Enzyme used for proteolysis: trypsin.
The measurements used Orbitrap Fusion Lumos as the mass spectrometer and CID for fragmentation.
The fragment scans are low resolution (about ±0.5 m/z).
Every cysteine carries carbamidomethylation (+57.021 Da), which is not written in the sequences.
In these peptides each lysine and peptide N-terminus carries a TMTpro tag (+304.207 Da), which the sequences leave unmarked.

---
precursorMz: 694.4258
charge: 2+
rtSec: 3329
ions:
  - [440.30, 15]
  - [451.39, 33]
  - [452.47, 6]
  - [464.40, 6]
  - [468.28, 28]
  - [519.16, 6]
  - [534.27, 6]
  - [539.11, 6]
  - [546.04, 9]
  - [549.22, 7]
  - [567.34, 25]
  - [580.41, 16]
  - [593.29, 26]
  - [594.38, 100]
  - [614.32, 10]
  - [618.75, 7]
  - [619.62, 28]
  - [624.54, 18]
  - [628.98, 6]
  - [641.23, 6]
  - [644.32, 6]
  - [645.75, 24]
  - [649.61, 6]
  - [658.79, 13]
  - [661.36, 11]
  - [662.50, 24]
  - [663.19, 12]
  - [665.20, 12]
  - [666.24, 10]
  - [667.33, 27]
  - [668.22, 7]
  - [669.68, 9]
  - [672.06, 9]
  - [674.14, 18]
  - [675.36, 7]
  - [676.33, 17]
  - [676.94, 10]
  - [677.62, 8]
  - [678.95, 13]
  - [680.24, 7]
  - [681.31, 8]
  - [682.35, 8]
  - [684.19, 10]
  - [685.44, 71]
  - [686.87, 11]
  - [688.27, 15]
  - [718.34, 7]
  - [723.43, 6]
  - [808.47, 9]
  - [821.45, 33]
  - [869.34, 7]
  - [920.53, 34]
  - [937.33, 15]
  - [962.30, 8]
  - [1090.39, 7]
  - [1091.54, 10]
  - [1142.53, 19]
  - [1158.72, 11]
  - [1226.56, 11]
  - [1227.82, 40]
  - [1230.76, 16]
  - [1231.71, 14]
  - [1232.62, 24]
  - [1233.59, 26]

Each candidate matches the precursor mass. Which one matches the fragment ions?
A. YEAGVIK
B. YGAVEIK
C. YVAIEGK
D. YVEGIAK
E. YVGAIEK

E, sequence YVGAIEK.

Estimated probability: 0.95
Peak labels: a1 at 440.30; y1 at 451.39; y1 iso1 at 452.47; b1 at 468.28; b2-H2O at 549.22; b2 at 567.34; y2 at 580.41; b3 at 624.54; y3-NH3 at 676.33; p-H2O 2+ at 685.44; b5 at 808.47; y5 at 821.45; y6 at 920.53